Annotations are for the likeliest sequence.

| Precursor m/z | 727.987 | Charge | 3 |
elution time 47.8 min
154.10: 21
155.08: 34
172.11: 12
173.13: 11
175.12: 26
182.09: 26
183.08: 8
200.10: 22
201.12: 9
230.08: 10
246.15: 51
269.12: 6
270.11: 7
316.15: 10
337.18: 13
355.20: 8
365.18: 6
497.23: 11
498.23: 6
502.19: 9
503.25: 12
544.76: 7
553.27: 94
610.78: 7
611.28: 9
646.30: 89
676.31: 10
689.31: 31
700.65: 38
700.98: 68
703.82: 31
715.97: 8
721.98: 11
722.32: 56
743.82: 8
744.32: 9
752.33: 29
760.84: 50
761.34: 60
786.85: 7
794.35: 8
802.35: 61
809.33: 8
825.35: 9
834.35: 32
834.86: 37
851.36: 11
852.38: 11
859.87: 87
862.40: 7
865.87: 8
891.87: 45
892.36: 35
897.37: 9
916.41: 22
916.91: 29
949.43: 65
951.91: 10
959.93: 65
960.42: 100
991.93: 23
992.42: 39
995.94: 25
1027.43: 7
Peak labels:
y1	175.12
y2	246.15
y4	503.25
y6	689.31
y7	852.38
y8	949.43
y9^2+	553.27
y10^2+	610.78
y11^2+	646.30
y12^2+	703.82
y13^2+	760.84
y14^2+	834.35
y15^2+	891.87
y17^2+	991.93
b2	200.10
y9-NH3^2+	544.76
y13-NH3^2+	752.33
y14-CH4SO^2+	802.35
y14-H2O^2+	825.35
y17-CH4SO^2+	959.93
b2-H2O	182.09
b2-NH3	183.08
b3-H2O	269.12
b3-NH3	270.11
b5-H2O	497.23
a2	172.11
precursor-H2O^3+	721.98
precursor-NH3^3+	722.32
int SL-CO	173.13
int SL	201.12
int ND	230.08
int SLD	316.15
y10^2+ iso1	611.28
y13^2+ iso1	761.34
y14^2+ iso1	834.86
y17-CH4SO^2+ iso1	960.42
y17^2+ iso1	992.42
Shortlist:
- QASLDM(+15.99)NDADRPYGEQEAR (0.99)
Mods: oxidation on M6
Chemical formula: C87H136N28O36S
Calculated mass: 2180.9393 Da
Intensity explained: 70%
Cleavages seen: 14 of 18
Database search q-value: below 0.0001

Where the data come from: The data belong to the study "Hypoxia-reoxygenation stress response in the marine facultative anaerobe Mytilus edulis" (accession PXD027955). The sample was sourced from Mytilus edulis. Conditions of this sample: material: digestive gland mitochondria; extract: phosphoprotein enrichment; treatment: normoxic control. Proteolysis: trypsin. Mass spectrometer: Q Exactive.